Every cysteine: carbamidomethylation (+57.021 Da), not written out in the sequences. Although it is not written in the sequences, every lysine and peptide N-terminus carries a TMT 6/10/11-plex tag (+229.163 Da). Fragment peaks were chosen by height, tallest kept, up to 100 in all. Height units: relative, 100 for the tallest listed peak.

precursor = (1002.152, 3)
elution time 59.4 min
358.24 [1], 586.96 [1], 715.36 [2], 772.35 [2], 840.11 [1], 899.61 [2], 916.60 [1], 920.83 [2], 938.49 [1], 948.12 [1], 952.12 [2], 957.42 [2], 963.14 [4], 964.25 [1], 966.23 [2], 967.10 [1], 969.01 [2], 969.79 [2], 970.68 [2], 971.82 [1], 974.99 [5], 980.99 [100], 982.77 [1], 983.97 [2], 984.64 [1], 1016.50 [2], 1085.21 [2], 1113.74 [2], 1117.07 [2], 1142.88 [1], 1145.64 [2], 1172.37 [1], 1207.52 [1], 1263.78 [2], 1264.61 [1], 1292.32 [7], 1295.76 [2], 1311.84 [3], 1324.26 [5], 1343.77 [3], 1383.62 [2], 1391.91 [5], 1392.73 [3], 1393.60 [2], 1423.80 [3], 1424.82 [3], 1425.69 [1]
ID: QGPSGSSGERGPP(+15.99)GPM(+15.99)GPPGLAGPP(+15.99)GESGR
Match confidence: 20%
Other candidates: QGPSGSSGERGPP(+15.99)GP(+15.99)MGPPGLAGPP(+15.99)GESGR [5%]; another sequence or form [75%]
Neutral mass: 3003.434 Da
Peaks accounted for for the first candidate:
  1145.64 b23++
  1295.76 y28++
  1324.26 y29++
  1343.77 b27++

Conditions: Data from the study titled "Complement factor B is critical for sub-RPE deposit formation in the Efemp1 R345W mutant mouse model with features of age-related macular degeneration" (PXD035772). Taxon: Mus musculus. Proteins were subjected to digestion with trypsin. Acquired on Orbitrap Fusion Lumos with CID. MS2 resolution: low (0.5 m/z tolerance).